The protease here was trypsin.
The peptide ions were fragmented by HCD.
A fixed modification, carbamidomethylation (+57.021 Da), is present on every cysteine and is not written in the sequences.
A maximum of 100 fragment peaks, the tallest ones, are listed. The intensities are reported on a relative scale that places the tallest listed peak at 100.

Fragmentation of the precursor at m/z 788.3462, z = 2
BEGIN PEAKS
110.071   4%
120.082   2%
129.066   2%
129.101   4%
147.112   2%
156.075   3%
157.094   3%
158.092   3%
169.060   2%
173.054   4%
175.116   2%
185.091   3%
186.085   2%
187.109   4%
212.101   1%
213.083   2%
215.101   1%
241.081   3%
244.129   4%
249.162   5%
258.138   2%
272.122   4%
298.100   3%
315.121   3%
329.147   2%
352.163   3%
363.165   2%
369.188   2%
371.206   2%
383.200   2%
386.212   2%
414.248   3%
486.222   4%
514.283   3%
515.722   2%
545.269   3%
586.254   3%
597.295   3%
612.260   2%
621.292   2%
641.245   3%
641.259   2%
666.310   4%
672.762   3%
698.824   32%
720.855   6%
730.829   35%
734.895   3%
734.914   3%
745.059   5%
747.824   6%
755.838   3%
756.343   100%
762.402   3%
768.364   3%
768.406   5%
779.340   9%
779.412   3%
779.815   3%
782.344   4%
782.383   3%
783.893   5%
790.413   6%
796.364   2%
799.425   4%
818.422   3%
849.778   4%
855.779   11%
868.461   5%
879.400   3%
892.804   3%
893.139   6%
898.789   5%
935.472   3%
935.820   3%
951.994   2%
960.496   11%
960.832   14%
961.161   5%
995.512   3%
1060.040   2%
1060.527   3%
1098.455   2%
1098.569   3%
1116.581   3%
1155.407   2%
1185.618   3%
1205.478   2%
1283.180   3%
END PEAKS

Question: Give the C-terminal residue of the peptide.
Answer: Arginine (R)

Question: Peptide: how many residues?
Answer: 12 residues.

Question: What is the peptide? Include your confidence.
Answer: DVRDYFM[+15.9949]SCPNR (confidence 0.98)

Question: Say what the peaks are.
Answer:
y1: 175.116
y3: 386.212
y9: 1205.478
y11++: 730.829
b2: 215.101
b3: 371.206
b4: 486.222
b6: 796.364
b8++: 515.722
y1-NH3: 158.092
y3-NH3: 369.188
y11-CH4SO++: 698.824
b7-CH4SO: 879.400
a2: 187.109
a6: 768.364
p-CH4SO++: 756.343
p-H2O++: 779.340
p-NH3++: 779.815
immonium F: 120.082